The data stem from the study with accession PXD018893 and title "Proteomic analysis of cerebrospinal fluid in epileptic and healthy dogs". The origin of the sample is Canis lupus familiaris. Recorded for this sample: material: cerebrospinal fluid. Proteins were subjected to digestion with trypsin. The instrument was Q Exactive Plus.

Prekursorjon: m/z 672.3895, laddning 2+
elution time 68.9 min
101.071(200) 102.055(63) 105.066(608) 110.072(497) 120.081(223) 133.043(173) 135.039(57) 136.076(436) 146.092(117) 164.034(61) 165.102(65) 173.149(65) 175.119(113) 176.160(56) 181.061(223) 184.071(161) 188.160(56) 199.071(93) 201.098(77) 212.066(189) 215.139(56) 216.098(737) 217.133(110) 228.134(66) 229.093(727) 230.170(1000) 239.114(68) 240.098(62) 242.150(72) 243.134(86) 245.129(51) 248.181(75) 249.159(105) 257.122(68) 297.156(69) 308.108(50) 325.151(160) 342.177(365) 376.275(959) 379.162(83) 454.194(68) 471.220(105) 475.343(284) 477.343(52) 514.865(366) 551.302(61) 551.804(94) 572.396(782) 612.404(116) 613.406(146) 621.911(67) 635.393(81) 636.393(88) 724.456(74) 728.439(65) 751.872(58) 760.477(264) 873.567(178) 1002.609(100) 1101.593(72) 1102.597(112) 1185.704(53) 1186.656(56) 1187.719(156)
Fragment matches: {"y1 +K[+229.1629]": 376.275, "y2 +V": 475.343, "y3 +P": 572.396, "y5 +ST": 760.477, "y6 +L": 873.567, "y7 +E": 1002.609, "b2 +NN": 229.093, "b3 +L": 342.177, "b4 +E": 471.220, "b2-NH3": 212.066, "b3-NH3": 325.151, "b4-NH3": 454.194, "a2": 201.098, "immonium E": 102.055, "whole tag": 230.170}
Best hit: NNLELSTPVK[+229.1629]
Certainty: 99%
Chemical formula: C56[13C]4H103N14[15N]O19
Theoretical neutral mass: 1342.7659 Da
Precursor error: -1.1 ppm
Matched intensity: 44%
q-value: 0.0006
Measured neutral mass: 1342.764 Da